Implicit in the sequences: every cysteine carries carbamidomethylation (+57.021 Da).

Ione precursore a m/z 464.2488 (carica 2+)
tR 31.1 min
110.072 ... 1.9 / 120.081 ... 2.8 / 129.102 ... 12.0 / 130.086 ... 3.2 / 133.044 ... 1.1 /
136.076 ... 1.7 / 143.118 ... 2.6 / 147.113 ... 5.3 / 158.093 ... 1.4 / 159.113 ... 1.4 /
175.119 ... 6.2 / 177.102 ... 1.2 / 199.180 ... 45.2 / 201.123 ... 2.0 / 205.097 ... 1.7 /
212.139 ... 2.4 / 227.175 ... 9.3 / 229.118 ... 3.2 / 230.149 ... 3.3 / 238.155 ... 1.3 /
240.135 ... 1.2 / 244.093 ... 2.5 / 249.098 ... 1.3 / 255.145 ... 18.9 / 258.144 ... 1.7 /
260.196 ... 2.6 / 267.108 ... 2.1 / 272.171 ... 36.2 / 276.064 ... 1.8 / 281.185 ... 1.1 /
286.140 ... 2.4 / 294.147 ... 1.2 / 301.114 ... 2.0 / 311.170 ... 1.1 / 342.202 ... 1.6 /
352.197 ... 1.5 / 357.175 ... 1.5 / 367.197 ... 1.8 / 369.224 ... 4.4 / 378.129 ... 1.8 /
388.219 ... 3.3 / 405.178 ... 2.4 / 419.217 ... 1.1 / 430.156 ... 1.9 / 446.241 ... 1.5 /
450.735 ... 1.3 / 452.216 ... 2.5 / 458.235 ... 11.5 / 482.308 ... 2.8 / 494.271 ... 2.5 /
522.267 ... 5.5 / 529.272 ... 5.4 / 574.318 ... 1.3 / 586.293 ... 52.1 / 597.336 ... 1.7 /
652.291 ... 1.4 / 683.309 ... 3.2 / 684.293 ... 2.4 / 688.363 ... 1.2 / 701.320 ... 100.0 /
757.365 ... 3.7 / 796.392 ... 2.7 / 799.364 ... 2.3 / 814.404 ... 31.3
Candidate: ILN[Deamidated]GAGEPR, 99%
Mods: deamidation on N3
Formula: C39H66N12O14
Calculated monoisotopic mass: 926.4821 Da
Precursor mass error: +1.0 ppm
Protein match: Plasma membrane calcium-transporting ATPase 2 (ATP2B2, Q01814)
Residues: 638-646
Measured neutral mass: 926.483 Da
Fragment matches: 175.119 = y1; 272.171 = y2; 458.235 = y4; 529.272 = y5; 586.293 = y6; 701.320 = y7; 814.404 = y8; 227.175 = b2; 342.202 = b3; 158.093 = y1-NH3; 255.145 = y2-NH3; 683.309 = y7-H2O; 684.293 = y7-NH3; 796.392 = y8-H2O; 199.180 = a2; 201.123 = internal LN[Deamidated]-CO; 229.118 = internal LN[Deamidated]; 244.093 = internal N[Deamidated]GA; 286.140 = internal LN[Deamidated]G; 301.114 = internal N[Deamidated]GAG; 357.175 = internal LN[Deamidated]GA

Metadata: The sample analysed here came from Homo sapiens. Conditions of this sample: clinical group: histologically normal; time: adult; material: frontal cortex; extract: basic reversed-phase peptide fractionation; method: basic reversed-phase fractionation, LTQ Orbitrap Elite; fraction: 22. Proteolytic enzyme: trypsin. Fragment ions were generated by HCD.